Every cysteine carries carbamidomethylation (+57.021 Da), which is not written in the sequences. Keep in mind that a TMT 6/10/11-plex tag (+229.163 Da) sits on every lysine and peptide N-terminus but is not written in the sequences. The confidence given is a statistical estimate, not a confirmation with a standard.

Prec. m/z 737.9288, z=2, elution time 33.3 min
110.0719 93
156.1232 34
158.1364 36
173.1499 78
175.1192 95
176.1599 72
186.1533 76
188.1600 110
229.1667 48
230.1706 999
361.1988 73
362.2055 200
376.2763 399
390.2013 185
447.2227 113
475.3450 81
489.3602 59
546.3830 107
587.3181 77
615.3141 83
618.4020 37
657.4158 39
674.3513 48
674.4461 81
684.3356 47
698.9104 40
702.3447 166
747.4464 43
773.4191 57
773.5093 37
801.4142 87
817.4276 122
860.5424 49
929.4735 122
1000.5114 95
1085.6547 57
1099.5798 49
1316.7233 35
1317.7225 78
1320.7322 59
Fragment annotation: 230.1706 [cleaved tag] | 362.2055 [a1] | 376.2763 [y1] | 390.2013 [b1] | 447.2227 [b2] | 475.3450 [y2] | 546.3830 [y3] | 587.3181 [a4] | 615.3141 [b4] | 657.4158 [y4-NH3] | 674.3513 [a5] | 674.4461 [y4] | 684.3356 [b5-H2O] | 702.3447 [b5] | 773.4191 [a6] | 773.5093 [y5] | 801.4142 [b6] | 860.5424 [y6] | 929.4735 [b7] | 1000.5114 [b8] | 1085.6547 [y9] | 1099.5798 [b9]
Proposed peptide: CGPASVQAVK (almost certain)
Modified residues: only the fixed ones | Chemical formula: C58[13C]8H113N15[15N]2O18S | Theoretical neutral mass: 1473.8379 Da | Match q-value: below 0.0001 | Protein match: Coagulation factor XIII A chain (F13a1, Q8BH61) | Protein positions: 410-419 | Neutral mass: 1473.843 Da | Order taken from the database: P3-A4

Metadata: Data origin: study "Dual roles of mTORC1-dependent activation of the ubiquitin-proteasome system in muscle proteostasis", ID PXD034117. The sample originates from Mus musculus. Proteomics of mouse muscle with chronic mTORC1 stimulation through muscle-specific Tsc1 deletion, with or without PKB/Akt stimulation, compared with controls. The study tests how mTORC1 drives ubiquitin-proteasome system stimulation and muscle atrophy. Conditions of this sample: material: skeletal muscle. Peptides were generated by digestion with trypsin. Data acquired on Q Exactive HF.